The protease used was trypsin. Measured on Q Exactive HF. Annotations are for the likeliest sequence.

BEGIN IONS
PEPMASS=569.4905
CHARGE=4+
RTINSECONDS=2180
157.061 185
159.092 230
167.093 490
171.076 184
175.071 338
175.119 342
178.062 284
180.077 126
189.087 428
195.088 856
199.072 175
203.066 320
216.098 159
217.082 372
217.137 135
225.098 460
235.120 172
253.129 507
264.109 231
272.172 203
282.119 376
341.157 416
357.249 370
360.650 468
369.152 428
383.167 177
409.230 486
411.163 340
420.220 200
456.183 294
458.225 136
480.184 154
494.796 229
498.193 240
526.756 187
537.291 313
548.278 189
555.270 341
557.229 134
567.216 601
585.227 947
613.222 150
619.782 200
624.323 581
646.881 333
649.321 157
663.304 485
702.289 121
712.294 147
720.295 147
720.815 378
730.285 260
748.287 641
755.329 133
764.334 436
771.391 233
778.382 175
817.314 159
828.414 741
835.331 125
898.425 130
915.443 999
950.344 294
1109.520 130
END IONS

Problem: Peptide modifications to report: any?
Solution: None to report.

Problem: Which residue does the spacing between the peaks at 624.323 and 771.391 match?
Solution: A gap of 147.068 fits phenylalanine (F), residue mass 147.068.

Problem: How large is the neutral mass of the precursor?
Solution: 2273.933 Da, where the mass equals 4 times (m/z − 1.00728).

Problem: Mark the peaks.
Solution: 253.129: y2; 409.230: y3; 537.291: y4; 624.323: y5; 771.391: y6; 828.414: y7; 915.443: y8; 458.225: y8++; 526.756: y9++; 1109.520: y10; 555.270: y10++; 619.782: y11++; 663.304: y12++; 720.815: y13++; 764.334: y14++; 175.071: b2; 369.152: b4; 456.183: b5; 585.227: b6; 748.287: b7; 835.331: b8; 950.344: b9; 235.120: y2-H2O; 898.425: y8-NH3; 712.294: y13-NH3++; 755.329: y14-H2O++; 157.061: b2-H2O; 567.216: b6-H2O; 730.285: b7-H2O; 817.314: b8-H2O; 341.157: a4; 557.229: a6; 720.295: a7; 167.093: int GH-CO; 189.087: int SE-CO; 195.088: int GH; 199.072: int SE-H2O; 203.066: int SD; 216.098: int SQ; 217.082: int SE; 225.098: int HS; 264.109: int SGH-H2O; 282.119: int SGH; 411.163: int GHSE

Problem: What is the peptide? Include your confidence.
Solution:
  SSGHSEYSDSEGHSGFSQRPH	confident

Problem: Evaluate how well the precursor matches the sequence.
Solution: Calc. m/z 569.4903, error +0.3 ppm.